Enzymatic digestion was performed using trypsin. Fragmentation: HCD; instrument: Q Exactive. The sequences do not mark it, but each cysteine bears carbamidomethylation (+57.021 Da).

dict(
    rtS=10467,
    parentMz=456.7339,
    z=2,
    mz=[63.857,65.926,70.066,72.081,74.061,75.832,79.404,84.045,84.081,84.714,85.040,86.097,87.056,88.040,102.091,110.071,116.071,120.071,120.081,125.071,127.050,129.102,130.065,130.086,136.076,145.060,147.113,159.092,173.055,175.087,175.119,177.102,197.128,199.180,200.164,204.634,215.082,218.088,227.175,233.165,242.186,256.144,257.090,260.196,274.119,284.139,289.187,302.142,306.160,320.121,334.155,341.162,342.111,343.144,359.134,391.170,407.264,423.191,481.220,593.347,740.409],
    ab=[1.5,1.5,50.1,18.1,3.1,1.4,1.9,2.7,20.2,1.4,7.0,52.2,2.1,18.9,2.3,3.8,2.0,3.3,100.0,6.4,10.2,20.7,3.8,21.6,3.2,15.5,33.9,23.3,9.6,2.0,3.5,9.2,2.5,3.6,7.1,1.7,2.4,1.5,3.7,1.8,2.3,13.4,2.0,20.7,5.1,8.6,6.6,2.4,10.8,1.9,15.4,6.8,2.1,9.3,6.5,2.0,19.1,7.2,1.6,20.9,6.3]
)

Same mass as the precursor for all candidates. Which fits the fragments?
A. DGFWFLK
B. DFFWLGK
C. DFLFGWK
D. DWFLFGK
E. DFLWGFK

Answer: A, DGFWFLK.

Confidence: near certain, 99%
Fragment matches:
mz,ion
147.11,y1+
260.20,y2+
407.26,y3+
593.35,y4+
740.41,y5+
173.06,b2+
320.12,b3+
129.10,y1-H2O+
130.09,y1-NH3+
242.19,y2-H2O+
88.04,a1+
145.06,a2+
306.16,internal FW-CO
334.16,internal FW
481.22,internal FWF
84.08,immonium K-NH3
86.10,immonium L/I
120.08,immonium F
159.09,immonium W